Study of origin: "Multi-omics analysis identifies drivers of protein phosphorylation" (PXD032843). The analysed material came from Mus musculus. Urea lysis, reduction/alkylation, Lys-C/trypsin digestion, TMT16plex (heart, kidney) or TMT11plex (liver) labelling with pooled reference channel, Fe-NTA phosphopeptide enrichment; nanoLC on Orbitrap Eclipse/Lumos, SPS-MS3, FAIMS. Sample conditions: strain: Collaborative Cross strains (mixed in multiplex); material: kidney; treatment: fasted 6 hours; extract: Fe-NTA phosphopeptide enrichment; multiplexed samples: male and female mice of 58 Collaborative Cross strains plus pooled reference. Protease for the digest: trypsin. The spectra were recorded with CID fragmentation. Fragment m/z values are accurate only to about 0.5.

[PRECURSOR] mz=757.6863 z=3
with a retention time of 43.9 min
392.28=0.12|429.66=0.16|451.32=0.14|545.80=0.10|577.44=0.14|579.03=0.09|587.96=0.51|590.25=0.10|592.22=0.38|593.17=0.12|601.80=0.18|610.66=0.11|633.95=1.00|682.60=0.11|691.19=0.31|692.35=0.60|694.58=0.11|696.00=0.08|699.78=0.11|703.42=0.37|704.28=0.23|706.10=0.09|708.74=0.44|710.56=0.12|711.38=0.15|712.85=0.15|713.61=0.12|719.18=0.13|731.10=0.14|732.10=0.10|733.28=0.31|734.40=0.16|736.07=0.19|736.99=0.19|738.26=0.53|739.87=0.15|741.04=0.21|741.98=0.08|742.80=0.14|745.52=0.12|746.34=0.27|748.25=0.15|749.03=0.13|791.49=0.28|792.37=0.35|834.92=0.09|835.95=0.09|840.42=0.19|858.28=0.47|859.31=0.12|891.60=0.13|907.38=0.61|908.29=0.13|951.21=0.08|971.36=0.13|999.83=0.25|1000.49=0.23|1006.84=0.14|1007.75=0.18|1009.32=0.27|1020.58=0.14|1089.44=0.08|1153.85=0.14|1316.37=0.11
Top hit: [TMTpro]-SPTSDDIS[Phospho]LLHESQSDR
Posterior probability: 0.99
PTMs: a TMTpro tag on the N-terminus and phosphorylation on S8 | Theoretical neutral mass: 2270.0388 Da | Intensity explained: 37% | Protein: RING finger protein 11 (Rnf11, Q9QYK7) | Residues the ladder does not order: P2-T3, S4-D5, S8-L9, H11-E12, S13-R17
Fragment matches: b1 (392.28), y7++ (429.66), y10-H3PO4++ (577.44), b3 (590.25), y5 (592.22), y5 M+1 (593.17), b9-H3PO4++ (601.80), y11-H3PO4++ (633.95), b12-H3PO4++ (791.49), b5 (792.37), b13-H3PO4++ (834.92), b12++ or y7-H2O (840.42), y7 (858.28), y7 M+1 (859.31), y16-H3PO4++ or y15++ (891.60), b6 (907.38), b6 M+1 (908.29), y8 (971.36), b7 (1020.58), b8-H3PO4 (1089.44)